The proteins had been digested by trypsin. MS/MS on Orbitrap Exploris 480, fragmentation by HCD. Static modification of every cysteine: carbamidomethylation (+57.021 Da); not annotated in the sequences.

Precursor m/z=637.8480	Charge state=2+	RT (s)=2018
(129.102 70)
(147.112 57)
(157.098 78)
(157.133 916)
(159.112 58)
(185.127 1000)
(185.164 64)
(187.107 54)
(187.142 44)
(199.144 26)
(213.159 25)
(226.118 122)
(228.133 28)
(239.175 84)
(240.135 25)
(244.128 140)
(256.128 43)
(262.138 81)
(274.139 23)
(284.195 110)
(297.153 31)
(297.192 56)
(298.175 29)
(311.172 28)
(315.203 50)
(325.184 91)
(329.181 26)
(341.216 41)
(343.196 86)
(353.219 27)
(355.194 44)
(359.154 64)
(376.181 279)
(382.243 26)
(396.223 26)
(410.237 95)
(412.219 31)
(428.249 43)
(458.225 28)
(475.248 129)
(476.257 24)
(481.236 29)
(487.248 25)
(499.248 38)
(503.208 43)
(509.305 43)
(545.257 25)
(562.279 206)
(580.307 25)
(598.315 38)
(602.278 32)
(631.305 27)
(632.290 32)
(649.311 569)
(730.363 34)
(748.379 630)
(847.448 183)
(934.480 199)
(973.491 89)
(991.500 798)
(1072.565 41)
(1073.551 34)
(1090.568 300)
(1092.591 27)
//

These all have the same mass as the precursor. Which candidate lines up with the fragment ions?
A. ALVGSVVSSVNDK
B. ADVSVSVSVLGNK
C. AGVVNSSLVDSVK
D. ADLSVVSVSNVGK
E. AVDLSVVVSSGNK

A. Count of matched b and y ions: 15 for A, 1 for B, 2 for C, 1 for D and 1 for E.

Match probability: 99%
Assignments: y1-H2O at 129.102 | y1 at 147.112 | int(VG) at 157.098 | a2 at 157.133 | int(SV-CO) at 159.112 | b2 at 185.127 | int(LV-CO) at 185.164 | int(SV) at 187.107 | int(VV) at 199.144 | int(LV) at 213.159 | y2-H2O at 244.128 | int(VSS-H2O) at 256.128 | y2 at 262.138 | int(VSS) at 274.139 | b3 at 284.195 | b4 at 341.216 | int(VGSV) at 343.196 | y3-NH3 at 359.154 | y3 at 376.181 | b5-H2O at 410.237 | b5 at 428.249 | y4-NH3 at 458.225 | y4 at 475.248 | y10-H2O++ at 487.248 | b6-H2O at 509.305 | y5-NH3 at 545.257 | y5 at 562.279 | y6-H2O at 631.305 | y6-NH3 at 632.290 | y6 at 649.311 | y7-H2O at 730.363 | y7 at 748.379 | y8 at 847.448 | y9 at 934.480 | y10-H2O at 973.491 | y10 at 991.500 | y11-H2O at 1072.565 | y11-NH3 at 1073.551 | y11 at 1090.568